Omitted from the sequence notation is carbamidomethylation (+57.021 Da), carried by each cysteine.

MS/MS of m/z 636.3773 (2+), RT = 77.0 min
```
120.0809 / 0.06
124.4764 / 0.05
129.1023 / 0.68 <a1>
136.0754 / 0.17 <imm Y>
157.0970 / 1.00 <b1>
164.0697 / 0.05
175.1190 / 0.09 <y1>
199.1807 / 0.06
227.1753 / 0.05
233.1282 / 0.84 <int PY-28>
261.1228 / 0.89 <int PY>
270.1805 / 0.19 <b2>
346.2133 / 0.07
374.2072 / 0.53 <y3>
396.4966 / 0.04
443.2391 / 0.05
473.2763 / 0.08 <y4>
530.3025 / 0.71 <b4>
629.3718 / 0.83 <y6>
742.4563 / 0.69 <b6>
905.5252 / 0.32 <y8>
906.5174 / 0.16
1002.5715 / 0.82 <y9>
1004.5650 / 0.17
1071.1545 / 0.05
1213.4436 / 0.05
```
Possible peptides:
  (carb)-LLPYIVGVAQR (99%)
Formula: C59H98N16O15 | Precursor error: +0.2 ppm | Backbone bonds with an ion: 9 of 10 | Observed mass: 1270.740 Da

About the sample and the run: Sample origin: Homo sapiens. Cleaved with trypsin. Fragmentation type: HCD.